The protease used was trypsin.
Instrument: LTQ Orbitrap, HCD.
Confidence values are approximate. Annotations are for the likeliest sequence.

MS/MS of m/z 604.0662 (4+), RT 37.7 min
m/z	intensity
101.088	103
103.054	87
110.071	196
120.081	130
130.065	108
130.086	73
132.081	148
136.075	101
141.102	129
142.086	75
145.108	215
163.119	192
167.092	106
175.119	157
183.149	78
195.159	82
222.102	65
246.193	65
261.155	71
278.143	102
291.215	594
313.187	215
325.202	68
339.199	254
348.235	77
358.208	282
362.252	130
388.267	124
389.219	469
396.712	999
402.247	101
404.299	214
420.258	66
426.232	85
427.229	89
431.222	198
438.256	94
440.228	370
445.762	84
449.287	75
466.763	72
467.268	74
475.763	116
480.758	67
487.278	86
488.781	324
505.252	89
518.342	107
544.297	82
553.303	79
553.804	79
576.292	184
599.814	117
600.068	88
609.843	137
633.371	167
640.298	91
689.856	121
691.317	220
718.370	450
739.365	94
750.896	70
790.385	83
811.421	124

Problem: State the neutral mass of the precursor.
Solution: It comes to 2412.236 Da, via (m/z − 1.00728) × 4.

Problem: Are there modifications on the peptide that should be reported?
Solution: Modified: yes (an iTRAQ 4-plex tag on the N-terminus, an iTRAQ 4-plex tag on K1, carbamidomethylation on C8 and an iTRAQ 4-plex tag on K16).

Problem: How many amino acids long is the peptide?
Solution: A total of 17 residues.

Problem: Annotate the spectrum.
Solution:
145.11,whole tag
175.12,y1
339.20,b3^2
396.71,b4^2
431.22,b5-18^2
438.26,y6^2
440.23,b5^2
480.76,b6-18^2
488.78,y7^2
544.30,y8-18^2
553.30,y8^2
553.80,y8^2 iso1
599.81,parent-17^4
600.07,parent-17^4 iso1
609.84,y9^2
689.86,y10^2
718.37,y11^2
811.42,y13^2

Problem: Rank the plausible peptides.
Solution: [iTRAQ4plex]-K[iTRAQ4plex]MEDSVGC[Carbamidomethyl]LETAEEVK[iTRAQ4plex]R
ID confidence: 0.99

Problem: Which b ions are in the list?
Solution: b3, b4 and b5.

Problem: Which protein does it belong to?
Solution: Myosin-9 (MYH9, P35579), residues 1372 to 1388.

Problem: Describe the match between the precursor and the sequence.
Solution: Calc. m/z 604.0661, error +0.1 ppm.